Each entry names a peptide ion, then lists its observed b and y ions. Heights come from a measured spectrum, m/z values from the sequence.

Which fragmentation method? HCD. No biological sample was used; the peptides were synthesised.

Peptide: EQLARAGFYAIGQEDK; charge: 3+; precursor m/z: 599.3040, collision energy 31
147.1128 : 9 [y1]
258.1085 : 11 [b2]
262.1397 : 16 [y2]
345.1768 : 7 [y6^2]
371.1925 : 1 [b3]
380.6954 : 1 [y7^2]
391.1823 : 11 [y3]
437.2325 : 1 [b8^2]
462.2271 : 1 [y8^2]
518.7642 : 1 [b9^2]
519.2409 : 4 [y4]
554.2827 : 1 [b10^2]
576.2624 : 100 [y5]
598.3307 : 1 [b5]
677.8411 : 6 [y12^2]
689.3464 : 51 [y6]
713.3597 : 31 [y13^2]
726.3893 : 4 [b7]
760.3835 : 45 [y7]
767.8860 : 1 [b14^2]
769.9017 : 59 [y14^2]
825.3995 : 4 [b15^2]
833.9310 : 3 [y15^2]
873.4577 : 12 [b8]
923.4469 : 12 [y8]
1036.5210 : 5 [b9]
1070.5153 : 2 [y9]
1107.5582 : 7 [b10]
1127.5367 : 1 [y10]
1198.5739 : 1 [y11]
1277.6637 : 2 [b12]

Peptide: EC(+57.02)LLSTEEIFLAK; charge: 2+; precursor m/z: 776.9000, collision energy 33
147.1128 : 10 [y1]
218.1499 : 20 [y2]
290.0805 : 83 [b2]
331.2340 : 21 [y3]
403.1646 : 49 [b3]
425.2395 : 1 [y7^2]
478.3024 : 35 [y4]
516.2487 : 5 [b4]
591.3865 : 11 [y5]
603.2807 : 1 [b5]
720.4291 : 11 [y6]
849.4716 : 15 [y7]
950.5193 : 31 [y8]
962.4135 : 2 [b8]
1037.5514 : 100 [y9]
1075.4976 : 1 [b9]
1150.6354 : 45 [y10]
1263.7195 : 20 [y11]

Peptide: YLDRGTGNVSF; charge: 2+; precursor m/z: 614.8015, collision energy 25
166.0863 : 37 [y1]
253.1183 : 100 [y2]
277.1547 : 6 [b2]
352.1867 : 4 [y3]
382.1903 : 1 [b7^2]
392.1816 : 1 [b3]
439.2118 : 16 [b8^2]
466.2296 : 6 [y4]
488.7460 : 24 [b9^2]
523.2511 : 12 [y5]
532.2620 : 31 [b10^2]
533.2698 : 1 [y10^2]
548.2827 : 2 [b4]
605.3042 : 1 [b5]
624.2988 : 1 [y6]
681.3203 : 1 [y7]
706.3519 : 3 [b6]
763.3734 : 2 [b7]
837.4213 : 1 [y8]
877.4163 : 23 [b8]
952.4483 : 6 [y9]
976.4847 : 43 [b9]
1063.5167 : 10 [b10]
1065.5323 : 1 [y10]